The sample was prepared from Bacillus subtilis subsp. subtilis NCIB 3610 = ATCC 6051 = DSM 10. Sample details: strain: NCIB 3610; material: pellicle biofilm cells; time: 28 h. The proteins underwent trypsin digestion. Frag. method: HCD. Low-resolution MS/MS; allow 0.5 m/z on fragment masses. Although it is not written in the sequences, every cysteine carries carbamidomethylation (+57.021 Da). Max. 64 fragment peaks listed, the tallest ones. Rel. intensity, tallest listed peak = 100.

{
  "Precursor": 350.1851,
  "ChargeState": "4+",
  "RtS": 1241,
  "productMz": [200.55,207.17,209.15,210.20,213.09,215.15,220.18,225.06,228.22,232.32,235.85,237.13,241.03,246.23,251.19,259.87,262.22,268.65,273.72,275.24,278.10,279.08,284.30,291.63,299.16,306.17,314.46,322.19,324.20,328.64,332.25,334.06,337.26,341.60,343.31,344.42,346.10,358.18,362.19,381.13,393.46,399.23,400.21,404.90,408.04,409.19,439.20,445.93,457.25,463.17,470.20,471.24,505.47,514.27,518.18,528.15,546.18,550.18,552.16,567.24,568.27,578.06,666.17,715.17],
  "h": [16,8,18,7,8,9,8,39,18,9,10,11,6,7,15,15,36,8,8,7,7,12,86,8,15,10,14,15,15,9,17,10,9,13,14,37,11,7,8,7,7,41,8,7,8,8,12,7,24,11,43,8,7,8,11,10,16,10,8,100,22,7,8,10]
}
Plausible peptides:
1. WALHSHVPAHSR [confident]
Elemental formula: C63H92N22O15
Bond coverage: 6 of 11
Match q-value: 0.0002
Protein's organism: Bacillus subtilis
What each peak is:
y4++	235.85
y2	262.22
y5++	284.30
y6++ or b9+++	334.06
y9+++ or a3	343.31
y3	399.23
y3 isotope	400.21
y8++	445.93
y4	470.20
y4 isotope	471.24
y9++	514.27
y5	567.24
y5 isotope	568.27